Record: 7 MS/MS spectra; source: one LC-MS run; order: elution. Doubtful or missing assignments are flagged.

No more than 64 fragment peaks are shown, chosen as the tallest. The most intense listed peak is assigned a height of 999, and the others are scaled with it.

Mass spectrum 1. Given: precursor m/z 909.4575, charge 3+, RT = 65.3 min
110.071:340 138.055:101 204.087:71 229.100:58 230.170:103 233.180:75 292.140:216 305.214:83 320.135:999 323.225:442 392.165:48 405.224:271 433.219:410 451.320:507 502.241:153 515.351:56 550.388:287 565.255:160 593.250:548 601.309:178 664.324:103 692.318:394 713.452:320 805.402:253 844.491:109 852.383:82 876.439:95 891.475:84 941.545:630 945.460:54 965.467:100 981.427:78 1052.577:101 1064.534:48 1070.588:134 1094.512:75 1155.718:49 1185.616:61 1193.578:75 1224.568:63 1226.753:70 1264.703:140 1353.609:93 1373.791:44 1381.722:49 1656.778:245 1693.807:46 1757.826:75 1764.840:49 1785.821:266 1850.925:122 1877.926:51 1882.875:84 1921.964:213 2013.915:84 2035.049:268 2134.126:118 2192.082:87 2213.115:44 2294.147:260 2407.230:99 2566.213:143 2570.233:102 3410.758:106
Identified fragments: 451.320 y1, 550.388 y2, 713.452 y3, 844.491 y4, 941.545 y5, 1070.588 y6, 1185.616 y7, 1381.722 b10, 1656.778 b12, 1785.821 b13, 1882.875 b14, 2013.915 b15, 1052.577 y6-H2O, 664.324 y8-H2O++, 1757.826 a13, 392.165 internal PMY, 110.071 Imm-H, 305.214 cleaved tag
Assignment: (tmtpro)-QAHLC(cam)VLASN(-nh3)C(cam)DEPMYVK(tmtpro) [very low]; or (tmtpro)-Q(-nh3)AHLC(cam)VLASNC(cam)DEPMYVK(tmtpro) [very low]
Precursor neutral mass: 2725.351 Da

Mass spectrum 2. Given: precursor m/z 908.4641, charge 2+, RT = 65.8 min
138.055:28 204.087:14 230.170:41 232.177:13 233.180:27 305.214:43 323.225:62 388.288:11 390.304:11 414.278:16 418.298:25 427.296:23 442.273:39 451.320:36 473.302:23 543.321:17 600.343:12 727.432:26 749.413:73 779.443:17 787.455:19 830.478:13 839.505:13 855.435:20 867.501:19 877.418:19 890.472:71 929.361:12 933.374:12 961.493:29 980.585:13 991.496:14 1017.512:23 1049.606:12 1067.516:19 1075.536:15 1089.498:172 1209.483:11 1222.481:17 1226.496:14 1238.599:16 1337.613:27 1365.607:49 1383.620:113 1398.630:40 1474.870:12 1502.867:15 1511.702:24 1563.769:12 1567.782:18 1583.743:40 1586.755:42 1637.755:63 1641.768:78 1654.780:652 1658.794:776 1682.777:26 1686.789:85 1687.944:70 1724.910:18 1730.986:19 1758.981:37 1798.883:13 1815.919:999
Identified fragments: 451.320 y1, 727.432 y3, 961.493 y5, 1075.536 y6, 1238.599 y7, 1398.630 y8, 418.298 b1, 855.435 b4, 1089.498 b6, 1365.607 b8, 390.304 a1, 1337.613 a8, 1815.919 p, 305.214 cleaved tag
Assignment: (tmtpro)-LC(cam)YNPDFEK(tmtpro) plus a sodium ion in place of a proton (+21.982 Da), site not determined [low]
Precursor neutral mass: 1814.914 Da

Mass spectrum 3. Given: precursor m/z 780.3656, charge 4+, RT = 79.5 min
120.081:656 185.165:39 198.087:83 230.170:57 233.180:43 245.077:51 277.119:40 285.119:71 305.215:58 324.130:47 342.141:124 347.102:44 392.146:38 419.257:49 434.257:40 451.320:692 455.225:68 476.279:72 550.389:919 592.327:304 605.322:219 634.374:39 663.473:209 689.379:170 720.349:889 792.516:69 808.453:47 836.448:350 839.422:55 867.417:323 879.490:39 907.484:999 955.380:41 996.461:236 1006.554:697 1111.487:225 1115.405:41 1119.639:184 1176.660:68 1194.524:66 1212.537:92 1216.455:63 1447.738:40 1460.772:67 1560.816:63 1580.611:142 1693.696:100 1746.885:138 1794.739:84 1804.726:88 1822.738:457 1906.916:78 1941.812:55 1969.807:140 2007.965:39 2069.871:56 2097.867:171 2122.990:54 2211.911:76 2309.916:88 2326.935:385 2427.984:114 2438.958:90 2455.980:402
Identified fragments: 451.320 y1, 550.389 y2, 663.473 y3, 792.516 y4, 1746.885 y12, 1906.916 y13, 2007.965 y14, 2122.990 y15, 419.257 b2, 476.279 b3, 605.322 b4, 720.349 b5, 867.417 b6, 996.461 b7, 1111.487 b8, 1212.537 b9, 1580.611 b12, 1693.696 b13, 1822.738 b14, 1969.807 b15, 2097.867 b16, 2211.911 b17, 2326.935 b18, 2455.980 b19, 1194.524 b9-H2O, 1804.726 b14-H2O, 2309.916 b18-NH3, 2438.958 b19-NH3, 839.422 a6, 1794.739 a14, 1941.812 a15, 2069.871 a16, 2427.984 a19, 245.077 internal ED, 277.119 internal FE, 392.146 internal EDF, 120.081 Imm-F, 305.215 cleaved tag
Assignment: (tmtpro)-GGGEDFEDTC(cam)GELEFQNDEIVK(tmtpro) and a sodium ion in place of a proton (+21.982 Da), position not fixed by the fragments [fairly high]
Precursor neutral mass: 3117.433 Da

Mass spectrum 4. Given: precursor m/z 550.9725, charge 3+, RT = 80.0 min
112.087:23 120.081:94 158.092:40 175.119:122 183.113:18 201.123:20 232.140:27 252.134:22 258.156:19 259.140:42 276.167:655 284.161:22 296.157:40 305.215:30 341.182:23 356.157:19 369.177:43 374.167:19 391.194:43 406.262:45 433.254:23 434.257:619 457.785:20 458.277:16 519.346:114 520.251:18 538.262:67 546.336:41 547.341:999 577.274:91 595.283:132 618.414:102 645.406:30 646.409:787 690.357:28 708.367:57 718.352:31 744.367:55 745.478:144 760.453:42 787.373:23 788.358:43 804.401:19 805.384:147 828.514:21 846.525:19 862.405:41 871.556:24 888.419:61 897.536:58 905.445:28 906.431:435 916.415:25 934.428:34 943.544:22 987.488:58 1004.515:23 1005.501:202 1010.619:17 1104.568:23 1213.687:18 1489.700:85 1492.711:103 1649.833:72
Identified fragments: 175.119 y1, 276.167 y2, 391.194 y3, 538.262 y4, 595.283 y5, 708.367 y6, 805.384 y7, 906.431 y8, 1005.501 y9, 1104.568 y10, 434.257 b1, 547.341 b2, 646.409 b3, 745.478 b4, 846.525 b5, 943.544 b6, 158.092 y1-NH3, 258.156 y2-H2O, 259.140 y2-NH3, 374.167 y3-NH3, 520.251 y4-H2O, 577.274 y5-H2O, 690.357 y6-H2O, 787.373 y7-H2O, 788.358 y7-NH3, 888.419 y8-H2O, 987.488 y9-H2O, 828.514 b5-H2O, 406.262 a1, 519.346 a2, 618.414 a3, 183.113 internal VT-H2O, 201.123 internal VT, 369.177 internal TN(-nh3)LG, 112.087 Imm-R-NH3, 120.081 Imm-F, 305.215 cleaved tag
Assignment: (tmtpro)-ELVVTN(-nh3)LGFDTR [fairly high]
Elemental formula: C68[13C]7H120N16[15N]2O23
Precursor error: +0.5 ppm
Protein match: ATP-dependent 6-phosphofructokinase, platelet type (Pfkp, P47860)
Precursor neutral mass: 1649.896 Da

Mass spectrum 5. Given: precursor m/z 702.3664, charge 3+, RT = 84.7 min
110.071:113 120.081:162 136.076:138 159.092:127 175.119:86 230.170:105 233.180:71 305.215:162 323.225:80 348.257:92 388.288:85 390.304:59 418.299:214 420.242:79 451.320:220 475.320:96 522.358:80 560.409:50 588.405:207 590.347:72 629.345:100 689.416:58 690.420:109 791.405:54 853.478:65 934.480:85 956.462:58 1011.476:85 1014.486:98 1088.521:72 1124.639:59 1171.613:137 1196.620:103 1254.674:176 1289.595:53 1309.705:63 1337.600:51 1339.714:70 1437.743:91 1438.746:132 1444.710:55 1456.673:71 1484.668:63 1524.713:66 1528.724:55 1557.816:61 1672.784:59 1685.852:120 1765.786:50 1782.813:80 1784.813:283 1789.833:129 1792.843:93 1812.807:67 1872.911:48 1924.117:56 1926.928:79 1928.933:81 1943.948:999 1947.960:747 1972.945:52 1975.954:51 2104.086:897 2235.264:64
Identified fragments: 451.320 y1, 522.358 y2, 1444.710 y10, 1685.852 y12, 420.242 b1, 956.462 b6, 1337.600 b9, 1484.668 b10, 1456.673 a10, 120.081 Imm-F, 136.076 Imm-Y, 305.215 cleaved tag
Assignment: (tmtpro)-DQLSADMYSFVAK(tmtpro), carrying a sodium ion in place of a proton (+21.982 Da) at an undetermined site [low]
Precursor neutral mass: 2104.077 Da

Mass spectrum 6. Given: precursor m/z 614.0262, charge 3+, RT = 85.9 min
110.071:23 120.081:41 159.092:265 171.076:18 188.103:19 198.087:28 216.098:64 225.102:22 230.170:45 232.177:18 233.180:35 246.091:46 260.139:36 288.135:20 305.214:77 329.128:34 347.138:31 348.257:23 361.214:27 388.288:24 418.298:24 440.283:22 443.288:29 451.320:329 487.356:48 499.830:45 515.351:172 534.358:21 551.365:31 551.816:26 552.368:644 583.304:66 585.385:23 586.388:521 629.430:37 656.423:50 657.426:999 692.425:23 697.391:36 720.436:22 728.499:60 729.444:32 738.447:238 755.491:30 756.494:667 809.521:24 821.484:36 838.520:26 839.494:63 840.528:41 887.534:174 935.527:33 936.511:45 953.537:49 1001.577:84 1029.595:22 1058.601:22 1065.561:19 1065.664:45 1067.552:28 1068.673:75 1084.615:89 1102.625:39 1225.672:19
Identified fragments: 451.320 y1, 552.368 y2, 738.447 y3, 839.494 y4, 953.537 y5, 515.351 b2, 586.388 b3, 657.426 b4, 756.494 b5, 887.534 b6, 1001.577 b7, 1102.625 b8, 534.358 y2-H2O, 720.436 y3-H2O, 361.214 y3-NH3++, 821.484 y4-H2O, 935.527 y5-H2O, 936.511 y5-NH3, 1067.552 y6-NH3, 1084.615 b8-H2O, 487.356 a2, 629.430 a4, 728.499 a5, 188.103 internal NT-CO, 198.087 internal NT-H2O, 216.098 internal NT, 246.091 internal MN, 260.139 internal TW-CO, 288.135 internal TW, 329.128 internal MNT-H2O, 347.138 internal MNT, 159.092 Imm-W, 305.214 cleaved tag
Assignment: (tmtpro)-PIAAVMNTWTK(tmtpro) [high]
Elemental formula: C72[13C]14H140N16[15N]4O21S
Precursor error: -0.3 ppm
Protein match: Aminopeptidase (Npepps, F1M9V7)
Precursor neutral mass: 1839.057 Da

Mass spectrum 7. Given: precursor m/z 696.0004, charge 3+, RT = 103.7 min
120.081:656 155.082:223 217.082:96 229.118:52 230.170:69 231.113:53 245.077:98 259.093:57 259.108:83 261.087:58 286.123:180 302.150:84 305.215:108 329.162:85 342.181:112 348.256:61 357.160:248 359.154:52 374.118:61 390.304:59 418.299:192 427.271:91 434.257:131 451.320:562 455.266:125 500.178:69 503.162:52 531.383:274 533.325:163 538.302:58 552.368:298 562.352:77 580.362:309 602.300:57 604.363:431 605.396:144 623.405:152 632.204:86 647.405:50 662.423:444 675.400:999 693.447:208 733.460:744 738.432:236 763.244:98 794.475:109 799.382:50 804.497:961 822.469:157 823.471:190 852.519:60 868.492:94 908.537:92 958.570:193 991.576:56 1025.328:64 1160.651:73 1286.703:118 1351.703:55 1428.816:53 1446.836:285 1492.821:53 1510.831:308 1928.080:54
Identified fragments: 451.320 y1, 552.368 y2, 623.405 y3, 738.432 y4, 245.077 b2, 374.118 b3, 503.162 b4, 632.204 b5, 763.244 b6, 605.396 y3-H2O, 217.082 a2, 305.215 cleaved tag
Assignment: DEEEEMMEVLLDATK(tmtpro) [high]
Elemental formula: C81[13C]7H145N17[15N]2O34S2
Precursor error: -1.2 ppm
Protein match: Tenascin-R (Tnr, Q05546)
Precursor neutral mass: 2084.979 Da

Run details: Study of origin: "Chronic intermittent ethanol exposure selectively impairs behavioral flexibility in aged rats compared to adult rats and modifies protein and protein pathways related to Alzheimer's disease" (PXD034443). The sample material stems from Rattus norvegicus. Conditions of this sample: material: hippocampus; time: aged (70 weeks old at start); tmt mix: ethanol gavage and water gavage rats; fraction: 4. Digest: trypsin. Instrument | Q Exactive HF.